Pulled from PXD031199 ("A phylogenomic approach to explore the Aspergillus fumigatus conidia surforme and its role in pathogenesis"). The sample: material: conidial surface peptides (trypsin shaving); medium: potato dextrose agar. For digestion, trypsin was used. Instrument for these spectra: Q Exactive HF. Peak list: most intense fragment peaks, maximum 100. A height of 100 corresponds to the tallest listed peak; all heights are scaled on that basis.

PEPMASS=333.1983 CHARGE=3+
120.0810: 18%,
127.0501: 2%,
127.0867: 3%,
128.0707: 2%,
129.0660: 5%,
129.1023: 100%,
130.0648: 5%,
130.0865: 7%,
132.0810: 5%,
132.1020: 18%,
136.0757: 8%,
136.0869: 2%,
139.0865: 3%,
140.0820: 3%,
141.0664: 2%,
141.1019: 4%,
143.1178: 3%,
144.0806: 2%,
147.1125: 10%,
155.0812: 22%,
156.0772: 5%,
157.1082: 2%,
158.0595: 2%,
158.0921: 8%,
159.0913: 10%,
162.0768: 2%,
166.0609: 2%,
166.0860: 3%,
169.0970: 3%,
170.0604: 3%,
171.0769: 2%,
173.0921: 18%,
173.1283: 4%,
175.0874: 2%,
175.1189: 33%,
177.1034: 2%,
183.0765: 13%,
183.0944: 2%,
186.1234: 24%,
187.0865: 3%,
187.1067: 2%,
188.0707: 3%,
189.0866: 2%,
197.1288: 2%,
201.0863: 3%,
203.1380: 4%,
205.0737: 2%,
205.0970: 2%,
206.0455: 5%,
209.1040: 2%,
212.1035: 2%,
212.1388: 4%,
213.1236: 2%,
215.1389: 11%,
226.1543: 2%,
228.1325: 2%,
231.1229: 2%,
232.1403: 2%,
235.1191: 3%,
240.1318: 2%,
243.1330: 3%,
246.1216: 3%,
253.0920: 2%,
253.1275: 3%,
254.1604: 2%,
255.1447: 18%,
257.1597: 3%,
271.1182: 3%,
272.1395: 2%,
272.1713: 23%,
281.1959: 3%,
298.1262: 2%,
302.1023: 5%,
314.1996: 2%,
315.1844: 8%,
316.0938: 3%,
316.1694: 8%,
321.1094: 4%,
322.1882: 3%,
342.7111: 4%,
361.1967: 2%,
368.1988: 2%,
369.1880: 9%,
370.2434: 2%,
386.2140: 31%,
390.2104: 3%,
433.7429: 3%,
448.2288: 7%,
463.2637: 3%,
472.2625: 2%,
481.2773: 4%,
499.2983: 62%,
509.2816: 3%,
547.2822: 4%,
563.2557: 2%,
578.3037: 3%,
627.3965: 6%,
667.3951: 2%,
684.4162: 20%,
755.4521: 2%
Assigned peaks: 157.1082: y1-H2O, 158.0921: y1-NH3, 175.1189: y1, 215.1389: a2, 243.1330: b2, 254.1604: y2-H2O, 255.1447: y2-NH3, 257.1597: internal AGK, 272.1713: y2, 314.1996: y5 2+, 342.7111: y6 2+, 369.1880: y3-NH3, 370.2434: internal AGKI, 386.2140: y3, 433.7429: y8-H2O 2+, 481.2773: b5-H2O, 499.2983: y4, 627.3965: y5, 684.4162: y6, 755.4521: y7
ID: IEAGKINPR, probability 99%
Chemical formula: C43H76N14O13
Theoretical neutral mass: 996.5716 Da
Mass error: +1.4 ppm
Share of listed intensity explained: 36%
Bonds covered: 7 of 8
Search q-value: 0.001
Neutral mass: 996.573 Da